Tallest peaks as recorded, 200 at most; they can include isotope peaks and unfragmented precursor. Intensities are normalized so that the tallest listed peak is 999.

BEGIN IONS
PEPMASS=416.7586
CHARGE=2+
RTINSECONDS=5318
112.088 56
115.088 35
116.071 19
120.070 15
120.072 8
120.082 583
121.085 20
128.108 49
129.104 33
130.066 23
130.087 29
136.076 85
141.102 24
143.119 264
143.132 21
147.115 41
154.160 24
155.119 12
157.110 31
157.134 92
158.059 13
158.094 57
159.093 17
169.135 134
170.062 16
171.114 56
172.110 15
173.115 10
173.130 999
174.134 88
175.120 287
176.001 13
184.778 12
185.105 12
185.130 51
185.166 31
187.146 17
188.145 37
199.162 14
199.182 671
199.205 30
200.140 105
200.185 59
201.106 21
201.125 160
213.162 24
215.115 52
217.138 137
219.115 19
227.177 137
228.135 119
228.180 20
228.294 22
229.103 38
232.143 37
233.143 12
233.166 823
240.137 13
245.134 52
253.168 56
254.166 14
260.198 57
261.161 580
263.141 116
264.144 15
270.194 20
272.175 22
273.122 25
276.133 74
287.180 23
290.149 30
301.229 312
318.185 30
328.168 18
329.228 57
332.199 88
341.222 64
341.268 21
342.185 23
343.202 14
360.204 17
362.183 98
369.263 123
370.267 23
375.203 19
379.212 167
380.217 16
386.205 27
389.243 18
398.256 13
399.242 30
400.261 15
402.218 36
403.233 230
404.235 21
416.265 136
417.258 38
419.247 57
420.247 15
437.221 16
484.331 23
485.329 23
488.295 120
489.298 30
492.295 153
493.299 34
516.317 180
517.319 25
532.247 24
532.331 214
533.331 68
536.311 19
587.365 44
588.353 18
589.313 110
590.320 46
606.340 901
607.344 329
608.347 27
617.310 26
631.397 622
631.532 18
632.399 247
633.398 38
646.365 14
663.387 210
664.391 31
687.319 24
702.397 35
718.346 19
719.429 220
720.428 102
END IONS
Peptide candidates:
* IINIFGR, confident, 98%
Mods: none
Calculated mass: 831.4967 Da
Share of listed intensity explained: 34%
Cleavages seen: 6 of 6
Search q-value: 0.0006
Annotated peaks:
* 112.088 = imm R-NH3
* 120.082 = imm F
* 121.085 = imm F isotope
* 157.110 = y1-H2O
* 158.094 = y1-NH3
* 175.120 = y1
* 199.182 = a2
* 200.185 = a2 isotope
* 215.115 = y2-NH3
* 227.177 = b2
* 228.180 = b2 isotope
* 232.143 = y2
* 318.185 = internal IFG
* 341.222 = b3
* 362.183 = y3-NH3
* 375.203 = internal NIF
* 379.212 = y3
* 380.217 = y3 isotope
* 492.295 = y4
* 493.299 = y4 isotope
* 589.313 = y5-NH3
* 590.320 = y5-NH3 isotope
* 606.340 = y5
* 607.344 = y5 isotope
* 608.347 = y5 2nd isotope
* 702.397 = y6-NH3
* 719.429 = y6
* 720.428 = y6 isotope

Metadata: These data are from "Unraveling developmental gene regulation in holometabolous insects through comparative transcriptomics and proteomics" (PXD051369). Species: Bombyx mori. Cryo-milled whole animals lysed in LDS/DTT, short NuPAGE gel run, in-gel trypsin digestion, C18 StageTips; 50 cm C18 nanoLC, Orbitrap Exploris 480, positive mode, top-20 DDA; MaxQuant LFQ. Conditions of this sample: material: whole animal; time: egg, freshly laid (white); stage: egg. Cleaved with trypsin. For these measurements the instrument was Orbitrap Exploris 480 and fragmentation was done by HCD.